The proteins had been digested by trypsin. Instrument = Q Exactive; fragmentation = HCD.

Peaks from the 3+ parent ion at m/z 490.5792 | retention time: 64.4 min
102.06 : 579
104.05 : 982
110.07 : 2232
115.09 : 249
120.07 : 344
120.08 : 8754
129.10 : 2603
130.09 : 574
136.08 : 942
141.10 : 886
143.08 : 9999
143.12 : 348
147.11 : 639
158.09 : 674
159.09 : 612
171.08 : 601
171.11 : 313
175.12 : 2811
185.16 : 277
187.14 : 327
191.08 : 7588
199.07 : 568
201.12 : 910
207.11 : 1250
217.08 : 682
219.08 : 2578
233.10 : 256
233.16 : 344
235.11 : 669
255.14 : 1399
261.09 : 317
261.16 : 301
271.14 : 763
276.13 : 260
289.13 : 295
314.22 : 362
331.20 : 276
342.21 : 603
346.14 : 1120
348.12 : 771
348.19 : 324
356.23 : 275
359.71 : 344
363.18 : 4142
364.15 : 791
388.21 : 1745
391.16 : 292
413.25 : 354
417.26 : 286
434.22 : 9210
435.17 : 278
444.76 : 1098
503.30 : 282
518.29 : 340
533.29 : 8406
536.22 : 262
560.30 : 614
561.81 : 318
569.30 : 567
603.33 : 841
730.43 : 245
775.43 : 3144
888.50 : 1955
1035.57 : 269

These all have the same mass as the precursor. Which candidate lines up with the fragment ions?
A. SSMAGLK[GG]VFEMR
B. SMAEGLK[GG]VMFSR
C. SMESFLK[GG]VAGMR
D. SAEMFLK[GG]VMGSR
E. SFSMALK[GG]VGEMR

C, i.e. SMESFLK[GG]VAGMR. Ion types: b and y; matched: 1 for A, 2 for B, 13 for C, 1 for D and 2 for E.

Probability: 99%
Fragment matches: 102.06 is imm. E, 104.05 is imm. M, 120.08 is imm. F, 143.12 is int VA-CO, 158.09 is y1-NH3, 171.11 is int VA, 175.12 is y1, 191.08 is a2, 199.07 is int ES-H2O, 207.11 is int SF-CO, 217.08 is int ES, 219.08 is b2, 233.10 is int ME-CO, 233.16 is int FL-CO, 235.11 is int SF, 261.09 is int ME, 261.16 is int FL, 289.13 is y2-NH3, 314.22 is int K[GG]V-CO, 342.21 is int K[GG]V, 346.14 is int ESF-H2O, 348.12 is b3, 348.19 is int SFL, 356.23 is int LK[GG], 363.18 is y3, 364.15 is int ESF, 388.21 is y6++, 413.25 is int K[GG]VA, 434.22 is y4, 444.76 is y7++, 503.30 is int FLK[GG], 518.29 is y8++, 533.29 is y5, 561.81 is y9++, 775.43 is y6, 888.50 is y7, 1035.57 is y8